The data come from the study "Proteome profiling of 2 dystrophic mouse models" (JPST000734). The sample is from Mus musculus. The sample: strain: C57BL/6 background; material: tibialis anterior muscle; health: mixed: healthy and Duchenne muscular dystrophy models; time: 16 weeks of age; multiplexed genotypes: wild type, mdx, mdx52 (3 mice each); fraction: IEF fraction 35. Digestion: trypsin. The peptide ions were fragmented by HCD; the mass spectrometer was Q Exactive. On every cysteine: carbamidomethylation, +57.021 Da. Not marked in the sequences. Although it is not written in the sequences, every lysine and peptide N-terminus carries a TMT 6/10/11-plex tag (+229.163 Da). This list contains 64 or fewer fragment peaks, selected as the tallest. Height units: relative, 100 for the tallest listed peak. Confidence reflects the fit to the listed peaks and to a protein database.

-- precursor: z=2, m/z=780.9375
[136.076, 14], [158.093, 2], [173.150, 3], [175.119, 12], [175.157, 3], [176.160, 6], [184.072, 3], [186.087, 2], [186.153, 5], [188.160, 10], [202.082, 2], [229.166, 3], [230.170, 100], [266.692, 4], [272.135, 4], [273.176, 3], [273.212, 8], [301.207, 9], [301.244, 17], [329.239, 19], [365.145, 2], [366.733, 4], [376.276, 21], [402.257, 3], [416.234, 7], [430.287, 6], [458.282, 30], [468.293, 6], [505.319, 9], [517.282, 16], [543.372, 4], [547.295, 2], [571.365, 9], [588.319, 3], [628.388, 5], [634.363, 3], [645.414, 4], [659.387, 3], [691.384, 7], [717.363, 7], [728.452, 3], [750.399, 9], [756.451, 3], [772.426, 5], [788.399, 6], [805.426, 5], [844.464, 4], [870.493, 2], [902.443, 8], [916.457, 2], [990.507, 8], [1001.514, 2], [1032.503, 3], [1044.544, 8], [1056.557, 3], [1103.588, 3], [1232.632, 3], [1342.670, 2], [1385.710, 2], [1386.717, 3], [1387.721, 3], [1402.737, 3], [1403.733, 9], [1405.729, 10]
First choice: VELGQNGEEK
Assignment confidence: 99%
Mods: only the fixed ones | Elemental formula: C61[13C]8H115N15[15N]2O23 | Error: +2.8 ppm | Protein match: CapZ-interacting protein (Rcsd1, Q3UZA1) | Position in protein: 58-67 | Taxon: Mus musculus | Order taken from the database: none
Fragment assignments: 230.170 -> whole tag, 458.282 -> b2, 376.276 -> y1, 329.239 -> b1, 301.244 -> a1, 505.319 -> y2, 571.365 -> b3, 990.507 -> y7, 691.384 -> y4, 430.287 -> a2, 788.399 -> y5-17, 805.426 -> y5, 628.388 -> b4, 772.426 -> p-17^2+, 543.372 -> a3, 1103.588 -> y8, 1232.632 -> y9, 634.363 -> y3, 728.452 -> a5, 756.451 -> b5, 1056.557 -> b8, 870.493 -> b6, 916.457 -> y6-17